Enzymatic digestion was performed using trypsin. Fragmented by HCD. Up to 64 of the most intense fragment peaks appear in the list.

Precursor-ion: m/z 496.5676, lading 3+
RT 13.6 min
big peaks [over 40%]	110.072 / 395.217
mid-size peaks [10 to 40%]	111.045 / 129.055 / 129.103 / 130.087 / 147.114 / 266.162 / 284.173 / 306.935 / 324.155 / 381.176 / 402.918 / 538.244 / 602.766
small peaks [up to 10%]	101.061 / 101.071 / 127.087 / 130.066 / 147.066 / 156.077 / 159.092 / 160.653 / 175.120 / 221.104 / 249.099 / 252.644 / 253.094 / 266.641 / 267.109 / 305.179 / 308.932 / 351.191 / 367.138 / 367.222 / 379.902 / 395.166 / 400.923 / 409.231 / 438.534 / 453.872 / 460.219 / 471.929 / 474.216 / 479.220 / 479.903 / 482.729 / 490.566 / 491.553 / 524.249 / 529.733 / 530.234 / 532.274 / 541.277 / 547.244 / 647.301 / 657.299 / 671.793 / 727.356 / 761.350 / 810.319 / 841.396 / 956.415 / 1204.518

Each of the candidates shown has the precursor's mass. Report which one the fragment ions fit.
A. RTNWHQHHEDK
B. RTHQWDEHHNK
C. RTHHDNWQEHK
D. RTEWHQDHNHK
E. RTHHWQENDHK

C.

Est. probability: 0.99
Fragment ions: 147.114 -> y1, 284.173 -> y2, 541.277 -> y4, 727.356 -> y5, 841.396 -> y6, 956.415 -> y7, 547.244 -> y8^2+, 395.217 -> b3, 532.274 -> b4, 266.641 -> b4^2+, 647.301 -> b5, 324.155 -> b5^2+, 761.350 -> b6, 381.176 -> b6^2+, 474.216 -> b7^2+, 538.244 -> b8^2+, 1204.518 -> b9, 602.766 -> b9^2+, 129.103 -> y1-H2O, 130.087 -> y1-NH3, 266.162 -> y2-H2O, 524.249 -> y4-NH3, 657.299 -> y10-H2O^2+, 529.733 -> b8-NH3^2+, 367.222 -> a3, 490.566 -> precursor-H2O^3+, 249.099 -> internal EH-H2O, 253.094 -> internal HD, 267.109 -> internal EH, 367.138 -> internal HDN, 395.166 -> internal QEH, 101.071 -> imm(Q), 110.072 -> imm(H), 159.092 -> imm(W), 530.234 -> b8-NH3^2+ isotope